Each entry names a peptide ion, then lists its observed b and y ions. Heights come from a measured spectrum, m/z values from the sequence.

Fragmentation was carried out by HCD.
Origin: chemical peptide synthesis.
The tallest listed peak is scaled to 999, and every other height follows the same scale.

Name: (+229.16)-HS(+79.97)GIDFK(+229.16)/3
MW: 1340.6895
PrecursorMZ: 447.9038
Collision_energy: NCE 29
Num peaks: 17
184.1182 30 b1^2
262.1757 130 y2^2
267.6174 60 b2^2
296.1281 140 b3^2
319.6892 30 y3^2
352.6701 50 b4^2
367.2291 150 b1
376.2757 999 y1
410.1836 519 b5^2
483.7178 10 b6^2
523.3442 849 y2
534.2275 10 b2
591.2490 50 b3
638.3711 979 y3
704.3330 40 b4
751.4551 20 y4
819.3599 40 b5

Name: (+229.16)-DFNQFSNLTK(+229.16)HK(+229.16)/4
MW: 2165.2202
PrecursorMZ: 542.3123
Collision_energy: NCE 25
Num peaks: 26
257.1710 45 y2^2
290.8690 11 y3^3
324.5516 45 y4^3
345.1971 34 b1
362.2463 45 y5^3
376.2757 67 y1
400.2606 45 y6^3
429.2713 146 y7^3
435.7999 123 y3^2
478.2941 112 y8^3
486.3238 517 y4^2
492.2656 101 b2
513.3347 146 y2
520.9803 34 y9^3
597.6578 56 b11^3
599.8873 494 y6^2
606.3085 180 b3
643.4033 999 y7^2
716.9374 314 y8^2
734.3671 528 b4
780.9667 11 y9^2
827.4537 34 b10^2
881.4355 79 b5
968.4675 34 b6
1082.5105 67 b7
1195.5945 22 b8

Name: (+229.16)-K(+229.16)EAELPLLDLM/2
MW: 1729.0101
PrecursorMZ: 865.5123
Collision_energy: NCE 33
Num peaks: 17
150.0583 20 y1
263.1424 40 y2
515.3209 230 b5^2
563.8472 150 b6^2
587.4281 10 b1
620.3893 390 b7^2
676.9313 160 b8^2
701.3902 40 y6
716.4707 10 b2
734.4448 999 b9^2
787.5078 10 b3
790.9868 100 b10^2
916.5504 80 b4
1029.6345 130 b5
1239.7712 30 b7
1352.8553 10 b8
1467.8823 10 b9

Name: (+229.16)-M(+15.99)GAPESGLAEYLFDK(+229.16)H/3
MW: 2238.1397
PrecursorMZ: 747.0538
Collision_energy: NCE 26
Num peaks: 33
156.0768 947 y1
257.1710 718 y2^2
314.6844 187 y3^2
377.2056 73 b1
388.2186 604 y4^2
434.2271 21 b2
444.7607 458 y5^2
505.2642 541 b3
513.3347 447 y2
526.2924 645 y6^2
590.8137 271 y7^2
626.3322 291 y8^2
628.3616 572 y3
682.8742 52 y9^2
711.3849 52 y10^2
731.3596 208 b5
754.9009 104 y11^2
775.4300 999 y4
818.3916 62 b6
867.9487 73 y13^2
875.4130 416 b7
888.5141 385 y5
931.9779 31 y15^2
988.4971 229 b8
1042.5424 551 b15^2
1051.5774 229 y6
1059.5342 114 b9
1180.6200 135 y7
1188.5768 239 b10
1251.6571 83 y8
1351.6401 73 b11
1464.7242 31 b12
1726.8196 10 b14

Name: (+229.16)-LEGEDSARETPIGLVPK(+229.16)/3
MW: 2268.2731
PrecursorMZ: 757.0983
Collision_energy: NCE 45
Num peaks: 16
343.2543 210 b1
376.2757 270 y1
472.2969 180 b2
473.3285 999 y2
529.3184 60 b3
544.2827 30 b8^2
572.3969 80 y3
608.8040 20 b9^2
658.3609 90 b4
742.5024 30 y5
748.9536 20 y12^2
773.3879 270 b5
792.9070 110 b13^2
849.4490 20 b14^2
860.4199 110 b6
931.4570 80 b7

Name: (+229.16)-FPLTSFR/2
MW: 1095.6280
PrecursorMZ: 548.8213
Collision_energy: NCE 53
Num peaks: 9
175.1190 659 y1
322.1874 80 y2
377.2386 999 b1
409.2194 70 y3
474.2914 120 b2
510.2671 70 y4
623.3511 40 y5
688.4232 40 b4
720.4039 100 y6

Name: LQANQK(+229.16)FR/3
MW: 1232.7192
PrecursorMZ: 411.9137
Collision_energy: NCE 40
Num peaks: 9
175.1190 999 y1
242.1499 110 b2
322.1874 140 y2
340.2263 60 y3^2
404.2556 50 y4^2
461.2770 130 y5^2
496.7956 500 y6^2
560.8249 130 y7^2
921.5468 50 y5

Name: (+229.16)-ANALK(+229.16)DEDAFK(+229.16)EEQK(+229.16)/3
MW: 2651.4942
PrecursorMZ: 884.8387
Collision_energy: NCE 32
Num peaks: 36
301.2073 110 b1
376.2757 230 y1
415.2502 50 b2
478.8183 40 b5^2
486.2874 90 b3
504.3343 170 y2
536.3318 180 b6^2
560.3423 100 y5^2
599.3714 60 b4
600.8531 30 b7^2
633.3769 160 y3
633.8765 80 y6^2
658.3665 440 b8^2
669.3951 999 y7^2
693.8851 60 b9^2
726.9086 130 y8^2
762.4195 120 y4
767.4193 80 b10^2
791.4299 370 y9^2
848.9434 100 y10^2
946.0483 130 b11^2
956.6293 60 b5
1010.5695 180 b12^2
1027.5723 100 y11^2
1071.6562 240 b6
1075.0908 210 b13^2
1084.1143 100 y12^2
1119.6329 130 y13^2
1139.1201 110 b14^2
1176.6543 130 y14^2
1200.6989 40 b7
1315.7258 400 b8
1337.7830 160 y7
1452.8098 30 y8
1533.8313 40 b10
1581.8524 60 y9